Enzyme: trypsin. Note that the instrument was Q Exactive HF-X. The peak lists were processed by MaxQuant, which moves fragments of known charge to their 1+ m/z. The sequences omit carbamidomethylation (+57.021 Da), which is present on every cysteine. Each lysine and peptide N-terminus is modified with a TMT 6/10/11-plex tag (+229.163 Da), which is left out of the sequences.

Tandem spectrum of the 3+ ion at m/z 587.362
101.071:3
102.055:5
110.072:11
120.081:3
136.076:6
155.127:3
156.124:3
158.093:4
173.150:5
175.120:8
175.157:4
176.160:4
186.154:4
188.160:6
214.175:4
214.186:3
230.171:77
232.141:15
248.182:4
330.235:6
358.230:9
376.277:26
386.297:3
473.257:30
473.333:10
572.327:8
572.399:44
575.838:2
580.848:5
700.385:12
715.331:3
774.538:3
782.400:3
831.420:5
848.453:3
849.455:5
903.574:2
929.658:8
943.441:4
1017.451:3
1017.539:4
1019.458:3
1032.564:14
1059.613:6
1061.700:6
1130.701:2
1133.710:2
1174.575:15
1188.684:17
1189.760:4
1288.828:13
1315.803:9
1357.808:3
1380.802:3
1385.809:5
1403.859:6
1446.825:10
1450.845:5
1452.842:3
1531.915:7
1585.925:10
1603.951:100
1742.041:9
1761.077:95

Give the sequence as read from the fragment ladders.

The precursor m/z of 587.362 at charge 3+ translates to a neutral mass of 1759.064 Da.

Reading the y ions from the C-terminus, with water plus a proton (19.018) as the start:
y1 376.277: +357.259 = K(+229.16)
y3 572.399: +196.122 = a mass that would fit P + V
y4 929.658: +357.259 = K(+229.16)
Between the last y ion and the whole peptide (MH+): 830.41 = residues not identified by this step

Stepping through the b ions from the N-terminus, beginning from a proton (1.007):
b1 358.230: +357.223 = Q with the terminal +229.16
b2 473.257: +115.027 = D
b3 572.327: +99.070 = V
b4 700.385: +128.058 = Q
b5 831.420: +131.035 = M
b6 1188.684: +357.264 = K(+229.16)
Delta mass, final b ion to full peptide (MH+ minus water): 553.38 = residues not identified by this step

Combined: QDVQMK[196.122 Da]K. These steps give only the mass of each gap.

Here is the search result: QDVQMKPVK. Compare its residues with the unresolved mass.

PV weighs 196.121, for the gap of 196.122.
Whole peptide: calculated 1759.063 Da, measured 1759.064.

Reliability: 99%
Peak assignments: 101.071: imm Q, 230.171: intact tag, 330.235: a1, 358.230: b1, 376.277: y1, 473.257: b2, 572.327: b3, 572.399: y3, 700.385: b4, 831.420: b5, 929.658: y4, 1188.684: b6